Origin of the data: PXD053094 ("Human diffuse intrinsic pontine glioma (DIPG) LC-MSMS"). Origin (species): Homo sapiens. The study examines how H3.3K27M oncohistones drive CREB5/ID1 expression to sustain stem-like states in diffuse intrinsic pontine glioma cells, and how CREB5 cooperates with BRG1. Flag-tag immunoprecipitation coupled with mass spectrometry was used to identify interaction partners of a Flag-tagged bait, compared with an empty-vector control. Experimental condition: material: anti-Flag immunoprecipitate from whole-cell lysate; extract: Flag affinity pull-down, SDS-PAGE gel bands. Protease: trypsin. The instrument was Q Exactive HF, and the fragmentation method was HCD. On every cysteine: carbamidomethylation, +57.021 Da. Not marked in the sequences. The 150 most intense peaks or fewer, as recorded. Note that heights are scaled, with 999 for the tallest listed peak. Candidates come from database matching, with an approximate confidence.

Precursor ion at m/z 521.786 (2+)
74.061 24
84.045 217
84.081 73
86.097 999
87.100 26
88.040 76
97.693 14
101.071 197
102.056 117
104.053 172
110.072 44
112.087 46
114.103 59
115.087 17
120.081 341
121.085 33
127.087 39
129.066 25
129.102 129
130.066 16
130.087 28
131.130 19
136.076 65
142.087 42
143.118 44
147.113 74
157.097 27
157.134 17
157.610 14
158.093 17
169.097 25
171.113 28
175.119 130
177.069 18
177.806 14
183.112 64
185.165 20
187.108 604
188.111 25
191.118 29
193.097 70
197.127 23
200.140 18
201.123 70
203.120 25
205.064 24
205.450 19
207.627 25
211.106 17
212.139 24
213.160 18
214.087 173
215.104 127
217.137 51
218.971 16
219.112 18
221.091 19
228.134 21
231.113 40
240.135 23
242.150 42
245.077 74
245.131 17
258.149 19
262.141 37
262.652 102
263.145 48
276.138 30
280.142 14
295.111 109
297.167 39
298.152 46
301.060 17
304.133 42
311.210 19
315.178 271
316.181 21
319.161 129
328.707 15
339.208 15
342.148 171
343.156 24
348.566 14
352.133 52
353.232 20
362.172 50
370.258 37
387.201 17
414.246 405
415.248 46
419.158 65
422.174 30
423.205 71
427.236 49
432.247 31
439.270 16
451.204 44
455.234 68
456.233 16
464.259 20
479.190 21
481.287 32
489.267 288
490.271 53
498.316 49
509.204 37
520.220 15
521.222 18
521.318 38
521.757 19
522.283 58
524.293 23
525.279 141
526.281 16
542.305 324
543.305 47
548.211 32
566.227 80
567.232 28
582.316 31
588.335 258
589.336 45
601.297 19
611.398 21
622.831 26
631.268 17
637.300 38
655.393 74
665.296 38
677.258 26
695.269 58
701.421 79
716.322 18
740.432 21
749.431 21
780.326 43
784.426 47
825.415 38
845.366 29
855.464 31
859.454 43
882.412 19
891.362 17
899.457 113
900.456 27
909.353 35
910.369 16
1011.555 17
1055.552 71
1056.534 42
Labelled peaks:
147.113  y1
262.141  y2
319.161  y3
432.247  y4
489.267  y5
588.335  y6
701.421  y7
211.106  b2
342.148  b3
455.234  b4
129.102  y1-18
130.087  y1-17
193.097  b2-18
84.045  a1
183.112  a2
427.236  a4
228.134  int(GIG)
84.081  immonium K-17
86.097  immonium L/I
88.040  immonium D
102.056  immonium E
104.053  immonium M
87.100  immonium L/I isotope
456.233  b4 isotope
490.271  y5 isotope
589.336  y6 isotope
Possible sequences:
#1 [Glu->pyro-Glu]-EVMLVGIGDK, probability 75%